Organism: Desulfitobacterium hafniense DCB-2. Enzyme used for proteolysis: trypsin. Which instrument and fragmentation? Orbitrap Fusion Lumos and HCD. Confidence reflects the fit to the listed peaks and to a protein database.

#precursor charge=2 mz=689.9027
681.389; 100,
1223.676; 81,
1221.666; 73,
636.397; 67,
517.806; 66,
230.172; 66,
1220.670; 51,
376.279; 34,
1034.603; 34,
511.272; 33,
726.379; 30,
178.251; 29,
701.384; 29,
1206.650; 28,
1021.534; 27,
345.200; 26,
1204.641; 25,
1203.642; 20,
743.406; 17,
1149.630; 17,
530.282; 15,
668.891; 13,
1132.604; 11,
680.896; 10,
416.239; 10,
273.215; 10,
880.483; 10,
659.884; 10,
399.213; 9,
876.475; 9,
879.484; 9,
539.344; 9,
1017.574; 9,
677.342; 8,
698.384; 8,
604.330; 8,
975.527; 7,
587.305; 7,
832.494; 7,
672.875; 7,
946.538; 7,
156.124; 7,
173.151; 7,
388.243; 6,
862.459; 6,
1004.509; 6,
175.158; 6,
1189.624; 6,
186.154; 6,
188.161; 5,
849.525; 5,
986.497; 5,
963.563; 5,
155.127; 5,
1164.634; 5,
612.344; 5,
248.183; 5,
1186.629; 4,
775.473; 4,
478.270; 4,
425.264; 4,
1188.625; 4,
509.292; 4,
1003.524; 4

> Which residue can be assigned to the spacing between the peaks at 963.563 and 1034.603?
A residue mass of 71.037, that of alanine (A), matches the observed gap of 71.040.

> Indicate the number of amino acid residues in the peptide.
8 residues long.

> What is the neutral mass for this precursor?
1377.791 Da, calculated as (m/z − 1.00728) × 2.

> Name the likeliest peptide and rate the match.
1. [TMT6plex]-DANGRPYK[TMT6plex] 99%

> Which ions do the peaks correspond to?
cleaved tag (230.172) | b1 (345.200) | y1 (376.279) | a2 (388.243) | int(ANGR) (399.213) | b2 (416.239) | y5++ (425.264) | y7-NH3++ (509.292) | y7++ (517.806) | b3 (530.282) | y2 (539.344) | b4 (587.305) | y3 (636.397) | prec-H2O++ (680.896) | prec-NH3++ (681.389) | b5-NH3 (726.379) | b5 (743.406) | y4-NH3 (775.473) | y5-NH3 (832.494) | y5 (849.525) | y6-NH3 (946.538) | y6 (963.563) | a7 (975.527) | b7-NH3 (986.497) | b7 (1003.524) | y7-NH3 (1017.574) | y7 (1034.603)

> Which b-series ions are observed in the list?
b1, b2, b3, b4, b5 and b7.